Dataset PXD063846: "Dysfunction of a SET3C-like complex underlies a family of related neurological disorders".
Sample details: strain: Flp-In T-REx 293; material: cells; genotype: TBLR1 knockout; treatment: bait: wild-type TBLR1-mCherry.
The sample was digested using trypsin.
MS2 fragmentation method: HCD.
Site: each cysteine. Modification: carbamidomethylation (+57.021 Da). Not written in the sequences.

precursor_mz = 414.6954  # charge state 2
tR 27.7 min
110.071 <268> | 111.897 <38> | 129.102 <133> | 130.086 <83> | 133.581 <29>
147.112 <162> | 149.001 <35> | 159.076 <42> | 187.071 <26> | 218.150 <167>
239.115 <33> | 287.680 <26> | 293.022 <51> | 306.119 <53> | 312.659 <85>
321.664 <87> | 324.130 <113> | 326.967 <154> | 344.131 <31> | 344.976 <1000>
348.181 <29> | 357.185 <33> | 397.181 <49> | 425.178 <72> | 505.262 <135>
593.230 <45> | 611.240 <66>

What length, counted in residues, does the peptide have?
8 residues in total.

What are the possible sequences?
DAHTGEAK (almost certain, 99%)

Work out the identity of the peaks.
y(1)	147.112
y(2)	218.150
y(5)	505.262
y(6)^2+	321.664
y(7)^2+	357.185
b(2)	187.071
b(3)	324.130
b(4)	425.178
b(6)	611.240
b(6)^2+	306.119
y(1)-H2O	129.102
y(1)-NH3	130.086
y(6)-H2O^2+	312.659
y(7)-H2O^2+	348.181
b(6)-H2O	593.230
a(2)	159.076
a(4)	397.181
int. HT	239.115
immonium H	110.071

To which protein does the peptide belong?
F-box-like/WD repeat-containing protein TBL1X (Tbl1x, Q9QXE7), residues 307 to 314 (shared; other genes: 1).